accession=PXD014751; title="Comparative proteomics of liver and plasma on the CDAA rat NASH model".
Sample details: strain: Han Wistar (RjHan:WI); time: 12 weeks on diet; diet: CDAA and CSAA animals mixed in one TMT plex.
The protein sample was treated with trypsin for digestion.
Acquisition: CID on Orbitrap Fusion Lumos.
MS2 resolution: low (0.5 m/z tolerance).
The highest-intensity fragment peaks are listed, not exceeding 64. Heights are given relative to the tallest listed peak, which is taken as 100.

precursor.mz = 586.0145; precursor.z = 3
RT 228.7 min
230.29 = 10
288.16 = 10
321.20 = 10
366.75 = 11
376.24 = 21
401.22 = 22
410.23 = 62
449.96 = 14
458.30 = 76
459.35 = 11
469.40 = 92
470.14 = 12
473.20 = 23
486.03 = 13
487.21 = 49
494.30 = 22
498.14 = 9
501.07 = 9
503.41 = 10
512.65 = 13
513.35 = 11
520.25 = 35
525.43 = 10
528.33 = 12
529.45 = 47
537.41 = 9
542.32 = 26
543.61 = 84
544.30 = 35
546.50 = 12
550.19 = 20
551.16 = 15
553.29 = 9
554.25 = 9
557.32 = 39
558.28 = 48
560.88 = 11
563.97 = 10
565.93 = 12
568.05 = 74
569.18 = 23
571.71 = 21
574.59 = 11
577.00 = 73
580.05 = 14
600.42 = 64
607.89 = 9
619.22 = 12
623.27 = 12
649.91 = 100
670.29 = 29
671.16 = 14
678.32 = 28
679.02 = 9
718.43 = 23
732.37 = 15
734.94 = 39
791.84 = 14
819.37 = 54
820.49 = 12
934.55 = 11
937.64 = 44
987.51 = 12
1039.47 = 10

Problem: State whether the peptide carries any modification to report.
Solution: Yes, as follows: a TMT 6/10/11-plex tag on the N-terminus and carbamidomethylation on C4.

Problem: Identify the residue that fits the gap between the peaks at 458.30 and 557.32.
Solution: Here the gap is 99.02, a match for valine (V) with its residue mass of 99.07.

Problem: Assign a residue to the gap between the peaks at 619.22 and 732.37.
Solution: That is a gap of 113.15, so it matches leucine or isoleucine (L/I) (residue mass 113.08).

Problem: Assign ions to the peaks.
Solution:
288.16	y2 +LR
401.22	y3 +L
458.30	y4 +G
557.32	y5 +V
937.64	y9
469.40	y9++
619.22	b4
732.37	b5 +L
819.37	b6 +S
987.51	b8 +PA
494.30	b8++
543.61	b9++ +V
600.42	b10++ +I
678.32	b12++ +VG
734.94	b13++ +L
580.05	precursor-H2O+++
459.35	y4 iso1
820.49	b6 iso1

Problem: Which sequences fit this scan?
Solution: [+229.1629]-AGTC[+57.0215]LSPAVIVGLLR (near certain, 99%)

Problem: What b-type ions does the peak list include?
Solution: b4, b5, b6, b8, b9, b10, b12 and b13.

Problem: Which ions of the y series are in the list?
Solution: y2, y3, y4, y5 and y9.

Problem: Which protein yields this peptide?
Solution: D-3-phosphoglycerate dehydrogenase (Phgdh, O08651), residues 366 to 380.

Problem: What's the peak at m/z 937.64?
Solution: The peak at m/z 937.64 comes from y9, that is, the last 9 residues (PAVIVGLLR), charge 1+.